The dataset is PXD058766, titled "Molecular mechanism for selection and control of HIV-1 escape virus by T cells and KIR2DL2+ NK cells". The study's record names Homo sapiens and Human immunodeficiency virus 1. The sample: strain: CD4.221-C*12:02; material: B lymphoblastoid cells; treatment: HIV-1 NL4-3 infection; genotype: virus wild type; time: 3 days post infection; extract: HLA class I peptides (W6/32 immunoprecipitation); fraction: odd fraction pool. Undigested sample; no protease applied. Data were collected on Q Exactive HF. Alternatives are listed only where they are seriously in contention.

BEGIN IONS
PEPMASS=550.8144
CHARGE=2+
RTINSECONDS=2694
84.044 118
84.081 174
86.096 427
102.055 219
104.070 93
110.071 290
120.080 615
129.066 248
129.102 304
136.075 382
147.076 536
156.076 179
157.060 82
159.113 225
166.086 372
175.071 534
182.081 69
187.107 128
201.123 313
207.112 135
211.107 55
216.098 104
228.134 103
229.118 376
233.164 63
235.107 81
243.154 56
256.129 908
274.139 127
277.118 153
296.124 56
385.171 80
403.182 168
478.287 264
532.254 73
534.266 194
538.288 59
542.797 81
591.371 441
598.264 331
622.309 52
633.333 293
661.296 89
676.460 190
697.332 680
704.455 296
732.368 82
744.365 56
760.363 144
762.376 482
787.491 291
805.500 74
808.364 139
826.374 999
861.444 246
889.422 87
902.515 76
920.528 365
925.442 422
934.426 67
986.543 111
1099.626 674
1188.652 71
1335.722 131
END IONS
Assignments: 182.081 y1+ | 296.124 y2+ | 478.287 b4+ | 591.371 b5+ | 704.455 b6+ | 805.500 b7+ | 787.491 b7-H2O+ | 902.515 b8-NH3+ | 676.460 a6+ | 86.096 immonium L/I | 110.071 immonium H | 136.075 immonium Y
Candidate sequences:
* RAIHLITNY (confidence 99%)
Modifications: none
Share of listed intensity explained: 19%
Residues whose order the peaks leave open: R1-H4
Likely also present: SSVEVRM[+15.9949]EF (2+, m/z 550.26): 166.086 y1+ | 175.071 b2+ | 274.139 b3+ | 403.182 b4+ | 598.264 y4+ | 697.332 y5+ | 826.374 y6+ | 925.442 y7+ | 934.426 b8+